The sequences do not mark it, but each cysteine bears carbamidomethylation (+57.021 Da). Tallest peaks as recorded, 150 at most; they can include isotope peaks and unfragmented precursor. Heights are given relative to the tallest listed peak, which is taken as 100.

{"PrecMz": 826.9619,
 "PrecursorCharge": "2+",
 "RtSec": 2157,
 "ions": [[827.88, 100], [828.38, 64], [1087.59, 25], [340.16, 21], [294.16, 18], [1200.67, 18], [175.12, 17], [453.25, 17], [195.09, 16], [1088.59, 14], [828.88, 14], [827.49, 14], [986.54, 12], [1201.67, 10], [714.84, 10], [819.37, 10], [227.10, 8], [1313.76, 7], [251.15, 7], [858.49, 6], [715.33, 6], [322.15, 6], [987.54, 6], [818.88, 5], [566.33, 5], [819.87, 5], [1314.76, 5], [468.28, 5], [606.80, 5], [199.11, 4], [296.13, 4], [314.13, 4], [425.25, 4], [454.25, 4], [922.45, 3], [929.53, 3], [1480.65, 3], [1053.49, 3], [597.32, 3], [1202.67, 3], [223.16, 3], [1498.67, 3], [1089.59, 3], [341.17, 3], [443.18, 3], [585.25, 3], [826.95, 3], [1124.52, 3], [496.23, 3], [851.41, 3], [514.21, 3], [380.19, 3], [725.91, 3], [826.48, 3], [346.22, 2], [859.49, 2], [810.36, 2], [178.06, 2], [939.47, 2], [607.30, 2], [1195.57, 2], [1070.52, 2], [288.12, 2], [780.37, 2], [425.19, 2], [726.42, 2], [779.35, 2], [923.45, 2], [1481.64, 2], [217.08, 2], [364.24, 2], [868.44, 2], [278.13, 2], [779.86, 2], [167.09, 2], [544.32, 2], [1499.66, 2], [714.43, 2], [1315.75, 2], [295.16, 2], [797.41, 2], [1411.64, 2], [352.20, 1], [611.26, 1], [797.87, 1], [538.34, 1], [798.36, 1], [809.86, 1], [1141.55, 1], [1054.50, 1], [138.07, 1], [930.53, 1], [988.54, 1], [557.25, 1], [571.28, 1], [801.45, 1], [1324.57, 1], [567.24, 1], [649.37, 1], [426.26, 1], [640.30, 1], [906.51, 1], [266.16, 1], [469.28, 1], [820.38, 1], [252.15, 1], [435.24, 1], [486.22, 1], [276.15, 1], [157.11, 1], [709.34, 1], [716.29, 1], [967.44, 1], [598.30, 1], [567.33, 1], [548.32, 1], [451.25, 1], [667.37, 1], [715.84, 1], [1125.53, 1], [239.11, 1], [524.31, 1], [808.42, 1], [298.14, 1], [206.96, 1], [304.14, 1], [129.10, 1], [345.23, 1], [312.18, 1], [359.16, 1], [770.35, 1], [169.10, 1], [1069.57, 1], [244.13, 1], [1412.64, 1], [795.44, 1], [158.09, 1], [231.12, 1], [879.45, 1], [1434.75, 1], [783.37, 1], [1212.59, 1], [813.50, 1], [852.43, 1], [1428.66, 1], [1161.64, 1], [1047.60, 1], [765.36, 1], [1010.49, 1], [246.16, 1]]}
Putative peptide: TTHLITGAGSGIGAAVAR 99%
Formula: C70H121N23O23
Calculated mass: 1651.9006 Da
Share of listed intensity explained: 36%
Observed mass: 1651.909 Da
Order not fixed by the main ion series: G11-I12, G13-A15
Annotated peaks: y1-H2O (157.11); y1-NH3 (158.09); y1 (175.12); int HL-CO (223.16); int TH (239.11); y2 (246.16); int HL (251.15); int HL 13C (252.15); b3-H2O (322.15); b3 (340.16); b3 13C (341.17); y3 (345.23); int THL (352.20); int HLI (364.24); a4 (425.25); a4 13C (426.26); b4-H2O (435.24); b4 (453.25); b4 13C (454.25); y6 (544.32); b5-H2O (548.32); b5 (566.33); b5 13C (567.33); b6-H2O (649.37); b6 (667.37); y8 (714.43); y16++ (725.91); y16++ 13C (726.42); b8 (795.44); y9 (801.45); precursor++ (826.95); y10 (858.49); y10 13C (859.49); y11 (929.53); y11 13C (930.53); y12 (986.54); y12 13C (987.54); y12 13C2 (988.54); y13-H2O (1069.57); y13 (1087.59); y13 13C (1088.59); y13 13C2 (1089.59); y14 (1200.67); y14 13C (1201.67); y14 13C2 (1202.67); y15 (1313.76); y15 13C (1314.76); y15 13C2 (1315.75)

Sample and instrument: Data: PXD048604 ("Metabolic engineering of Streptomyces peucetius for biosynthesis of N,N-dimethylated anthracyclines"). Sample: Streptomyces peucetius subsp. caesius. Digestion was done with trypsin. Data were collected with HCD fragmentation on Q Exactive HF.